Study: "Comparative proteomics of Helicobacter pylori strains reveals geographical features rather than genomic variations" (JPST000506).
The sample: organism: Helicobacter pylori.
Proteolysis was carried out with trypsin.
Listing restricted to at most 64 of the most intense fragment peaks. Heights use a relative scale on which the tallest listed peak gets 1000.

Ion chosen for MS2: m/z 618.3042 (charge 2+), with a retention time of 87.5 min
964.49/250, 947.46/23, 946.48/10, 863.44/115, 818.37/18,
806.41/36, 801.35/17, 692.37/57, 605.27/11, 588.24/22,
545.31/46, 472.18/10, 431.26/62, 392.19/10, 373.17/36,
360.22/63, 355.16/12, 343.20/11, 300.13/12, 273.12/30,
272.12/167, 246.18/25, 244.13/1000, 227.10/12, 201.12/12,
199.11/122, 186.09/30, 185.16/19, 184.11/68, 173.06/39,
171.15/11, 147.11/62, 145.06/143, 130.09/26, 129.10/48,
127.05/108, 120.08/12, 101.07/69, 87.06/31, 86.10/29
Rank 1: [Carbamidomethyl]-DVTGNFNANVK, probability 0.70; or D[Carbamidomethyl]VTGNFNANVK, probability 0.20
The site of the modification is ambiguous.
Protein: Flagellin A (flaA, P0A0S1)
Protein positions: 382-392
Organism: Helicobacter pylori
Neutral mass: 1234.594 Da
What each peak is, assuming the first:
- 147.11: y1
- 246.18: y2
- 360.22: y3
- 431.26: y4
- 545.31: y5
- 692.37: y6
- 806.41: y7
- 863.44: y8
- 964.49: y9
- 173.06: b1
- 272.12: b2
- 373.17: b3
- 129.10: y1-H2O
- 130.09: y1-NH3
- 343.20: y3-NH3
- 946.48: y9-H2O
- 947.46: y9-NH3
- 355.16: b3-H2O
- 145.06: a1
- 244.13: a2
- 186.09: int. NA
- 201.12: int. VT
- 273.12: int. TGN
- 300.13: int. NAN
- 87.06: immonium N
- 120.08: immonium F